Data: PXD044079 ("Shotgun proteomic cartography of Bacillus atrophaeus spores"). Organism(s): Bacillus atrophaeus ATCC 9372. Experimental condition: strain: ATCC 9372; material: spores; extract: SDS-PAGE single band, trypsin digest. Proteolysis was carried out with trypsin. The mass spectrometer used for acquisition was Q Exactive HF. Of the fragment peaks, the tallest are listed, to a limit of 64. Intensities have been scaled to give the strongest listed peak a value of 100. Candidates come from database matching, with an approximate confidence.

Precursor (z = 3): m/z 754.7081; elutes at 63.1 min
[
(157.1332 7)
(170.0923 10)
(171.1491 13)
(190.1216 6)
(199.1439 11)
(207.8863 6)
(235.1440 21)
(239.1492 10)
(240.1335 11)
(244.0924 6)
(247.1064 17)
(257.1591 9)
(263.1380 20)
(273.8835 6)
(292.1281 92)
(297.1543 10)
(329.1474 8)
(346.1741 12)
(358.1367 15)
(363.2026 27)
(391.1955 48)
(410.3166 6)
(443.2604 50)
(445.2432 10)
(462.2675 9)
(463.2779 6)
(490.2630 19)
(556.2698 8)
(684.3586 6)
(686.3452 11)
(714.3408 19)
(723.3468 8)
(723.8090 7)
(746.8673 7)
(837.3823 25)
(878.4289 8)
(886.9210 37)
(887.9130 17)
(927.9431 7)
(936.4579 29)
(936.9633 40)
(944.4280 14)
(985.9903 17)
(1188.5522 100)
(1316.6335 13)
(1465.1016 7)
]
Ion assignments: 443.2604 (y4) | 686.3452 (y6) | 944.4280 (y8) | 1188.5522 (y10) | 1316.6335 (y11) | 837.3823 (y14++) | 886.9210 (y15++) | 936.4579 (y16++) | 985.9903 (y17++) | 292.1281 (b3) | 391.1955 (b4) | 490.2630 (b5) | 257.1591 (y2-H2O) | 714.3408 (y12-NH3++) | 927.9431 (y16-NH3++) | 363.2026 (a4) | 462.2675 (a5) | 171.1491 (int VV-CO) | 199.1439 (int VV) | 235.1440 (int YV-CO) | 244.0924 (int DQ) | 263.1380 (int YV) | 297.1543 (int PAQ) | 358.1367 (int NDQ) | 936.9633 (y16++ iso1)
Proposed peptide: GAYVVVNDQKPFEENEPAQK
Match confidence: probable
PTMs: none; Formula: C100H152N26O34; Precursor error: +2.7 ppm; Bonds covered: 9 of 19; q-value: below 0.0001; From protein: UDP-N-acetylmuramoylalanine--D-glutamate ligase (murD, A0ABM5LW72); Position in protein: 32-51; Organism: Bacillus atrophaeus